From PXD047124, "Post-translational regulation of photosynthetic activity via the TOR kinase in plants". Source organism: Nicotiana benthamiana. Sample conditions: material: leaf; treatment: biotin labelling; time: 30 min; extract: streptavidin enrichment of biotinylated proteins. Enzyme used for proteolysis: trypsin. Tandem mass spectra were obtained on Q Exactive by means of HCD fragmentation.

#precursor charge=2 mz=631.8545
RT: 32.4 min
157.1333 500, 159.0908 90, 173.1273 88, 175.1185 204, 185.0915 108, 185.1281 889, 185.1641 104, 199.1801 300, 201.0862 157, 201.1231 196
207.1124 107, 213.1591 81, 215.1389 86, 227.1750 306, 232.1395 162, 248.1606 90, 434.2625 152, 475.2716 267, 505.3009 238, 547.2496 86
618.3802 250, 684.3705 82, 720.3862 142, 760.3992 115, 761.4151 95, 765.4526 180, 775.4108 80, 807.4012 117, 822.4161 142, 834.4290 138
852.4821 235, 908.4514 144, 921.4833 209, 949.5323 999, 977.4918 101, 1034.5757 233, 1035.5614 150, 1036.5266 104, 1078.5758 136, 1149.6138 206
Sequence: IAEPSFLASVTK
Certainty: confident
Mods: none
Monoisotopic mass: 1261.6918 Da
Precursor error: +2.1 ppm
Share of listed intensity explained: 58%
Observed mass: 1261.694 Da
Peaks accounted for: 157.1333 (a(2)+); 173.1273 (VT-CO internal); 185.0915 (PS internal); 185.1281 (b(2)+); 201.0862 (AE internal); 201.1231 (VT internal); 248.1606 (y(2)+); 434.2625 (y(4)+); 475.2716 (y(9)++); 505.3009 (y(5)+); 618.3802 (y(6)+); 765.4526 (y(7)+); 852.4821 (y(8)+); 949.5323 (y(9)+); 1078.5758 (y(10)+); 1149.6138 (y(11)+)